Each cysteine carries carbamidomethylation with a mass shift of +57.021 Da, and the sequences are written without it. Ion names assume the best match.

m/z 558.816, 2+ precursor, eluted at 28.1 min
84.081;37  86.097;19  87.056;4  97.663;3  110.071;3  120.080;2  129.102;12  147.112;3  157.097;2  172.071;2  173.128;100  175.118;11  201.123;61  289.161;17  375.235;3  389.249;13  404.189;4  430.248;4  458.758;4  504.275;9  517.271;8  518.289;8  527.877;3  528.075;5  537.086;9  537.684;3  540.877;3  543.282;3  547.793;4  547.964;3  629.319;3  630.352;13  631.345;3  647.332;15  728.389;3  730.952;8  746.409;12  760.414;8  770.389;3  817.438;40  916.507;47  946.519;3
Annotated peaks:
* 147.11 = y(1) +K
* 389.25 = y(2) +K[GG]
* 518.29 = y(3) +E
* 647.33 = y(4) +E
* 760.41 = y(5) +I
* 817.44 = y(6) +G
* 916.51 = y(7) +V
* 458.76 = y(7)^2
* 201.12 = b(2) +TV
* 129.10 = y(1)-H2O
* 629.32 = y(4)-H2O
* 173.13 = a(2)
* 157.10 = int VG
* 84.08 = Imm-K-NH3
* 86.10 = Imm-L/I
Top hit: TVVGIEEK[GG]K - 0.99
Molecular formula: C48H85N13O17
Calculated mass: 1115.6186 Da
Intensity explained: 72%
Protein match: Zinc finger-containing ubiquitin peptidase 1 (Zup1, Q3T9Z9)
Residues: 493-501
Organism: Mus musculus
Precursor neutral mass: 1115.617 Da
Order not fixed by the main ion series: T1-V2

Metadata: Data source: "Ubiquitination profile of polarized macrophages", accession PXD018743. The biological material was derived from Mus musculus. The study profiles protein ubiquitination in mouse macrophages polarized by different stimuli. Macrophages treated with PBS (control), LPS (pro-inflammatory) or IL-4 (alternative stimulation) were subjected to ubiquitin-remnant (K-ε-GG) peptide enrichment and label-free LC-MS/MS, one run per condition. Conditions of this sample: material: macrophages; treatment: lipopolysaccharide; extract: K-ε-GG ubiquitin remnant peptide enrichment. Enzymatic digestion was performed using trypsin. Run on Q Exactive, fragmented with HCD.